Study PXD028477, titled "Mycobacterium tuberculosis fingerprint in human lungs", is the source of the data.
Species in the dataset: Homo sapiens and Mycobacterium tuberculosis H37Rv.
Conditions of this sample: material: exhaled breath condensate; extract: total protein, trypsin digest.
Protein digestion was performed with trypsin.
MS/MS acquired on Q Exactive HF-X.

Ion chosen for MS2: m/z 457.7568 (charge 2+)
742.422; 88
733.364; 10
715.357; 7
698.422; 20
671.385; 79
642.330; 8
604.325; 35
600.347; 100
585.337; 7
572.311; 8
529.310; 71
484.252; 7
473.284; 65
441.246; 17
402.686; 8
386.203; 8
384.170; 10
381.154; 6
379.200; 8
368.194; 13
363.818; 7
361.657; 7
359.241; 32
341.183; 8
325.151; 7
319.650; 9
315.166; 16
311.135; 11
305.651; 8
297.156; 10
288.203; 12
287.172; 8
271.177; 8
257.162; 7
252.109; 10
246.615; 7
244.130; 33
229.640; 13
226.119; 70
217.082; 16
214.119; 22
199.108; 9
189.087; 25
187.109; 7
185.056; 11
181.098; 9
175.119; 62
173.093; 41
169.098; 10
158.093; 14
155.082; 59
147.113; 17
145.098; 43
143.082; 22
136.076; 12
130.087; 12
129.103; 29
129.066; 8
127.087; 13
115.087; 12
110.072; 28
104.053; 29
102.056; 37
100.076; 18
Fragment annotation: 115.087 [int(AA-CO)], 143.082 [int(AA)], 145.098 [a2], 155.082 [b2-H2O], 158.093 [y1-NH3], 169.098 [int(AP)], 173.093 [b2], 175.119 [y1], 187.109 [int(SV)], 214.119 [int(AAA)], 226.119 [b3-H2O], 244.130 [b3], 257.162 [y2-NH3], 287.172 [a4], 297.156 [b4-H2O], 315.166 [b4], 368.194 [b5-H2O], 386.203 [b5], 441.246 [y4-NH3], 529.310 [y5], 600.347 [y6], 671.385 [y7], 742.422 [y8]
Best candidate: ATAAAAPSVR
Match confidence: 0.99
Elemental formula: C38H67N13O13
Error: +1.0 ppm
Intensity explained: 57%
Cleavages seen: 5 of 9
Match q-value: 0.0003
Source protein: Phosphoglucosamine mutase (glmM, P9WN41)
Residues: 385-394
Organism: Mycobacterium tuberculosis
Observed mass: 913.499 Da
Probably mixed in: KNHEEEMNALR/3 at m/z 457.55, with 288.203 [y2], 359.241 [y3], 473.284 [y4], 604.325 [y5], 733.364 [y6]